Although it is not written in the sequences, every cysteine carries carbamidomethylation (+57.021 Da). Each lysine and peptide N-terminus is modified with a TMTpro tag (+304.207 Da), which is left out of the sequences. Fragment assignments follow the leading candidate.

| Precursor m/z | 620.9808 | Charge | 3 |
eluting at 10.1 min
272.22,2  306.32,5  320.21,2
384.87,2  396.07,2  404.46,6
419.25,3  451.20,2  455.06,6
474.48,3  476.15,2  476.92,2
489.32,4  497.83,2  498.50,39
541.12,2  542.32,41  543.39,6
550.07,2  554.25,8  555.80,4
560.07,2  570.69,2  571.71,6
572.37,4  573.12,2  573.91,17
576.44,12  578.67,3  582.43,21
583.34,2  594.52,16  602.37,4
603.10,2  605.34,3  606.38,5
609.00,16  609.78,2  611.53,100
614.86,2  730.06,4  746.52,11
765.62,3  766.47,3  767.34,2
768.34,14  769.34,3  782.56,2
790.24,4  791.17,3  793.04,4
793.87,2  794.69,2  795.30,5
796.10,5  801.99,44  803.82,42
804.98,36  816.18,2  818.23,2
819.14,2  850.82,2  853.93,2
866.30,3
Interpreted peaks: 554.25 = y5 | 404.46 = y7^2+ +PR | 498.50 = y9^2+ +ST | 611.53 = y11^2+ +PE | 866.30 = b5 | 576.44 = b8^2+ +STP | 542.32 = b3-98 | 768.34 = b5-98 | 605.34 = b9-98^2+ | 746.52 = b12-98^2+ | 543.39 = b3-98 iso1 | 769.34 = b5-98 iso1
First choice: PAS[+79.9663]PESTPRPGQPR 0.98
Mods: phosphorylation on S3
Formula: C70[13C]7H127N22[15N]2O27P
Calculated monoisotopic mass: 1859.9216 Da
Precursor mass error: -0.5 ppm
Explained intensity: 44%
Bonds covered: 5 of 13
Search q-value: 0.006
Observed mass: 1859.921 Da

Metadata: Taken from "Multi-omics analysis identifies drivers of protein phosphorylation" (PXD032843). In terms of species, the sample is from Mus musculus. Sample conditions: strain: Collaborative Cross strains (mixed in multiplex); material: kidney; treatment: fasted 6 hours; extract: Fe-NTA phosphopeptide enrichment; multiplexed samples: male and female mice of 58 Collaborative Cross strains plus pooled reference. Proteolysis: trypsin. Fragmentation type: CID. Fragment tolerance: 0.5 m/z.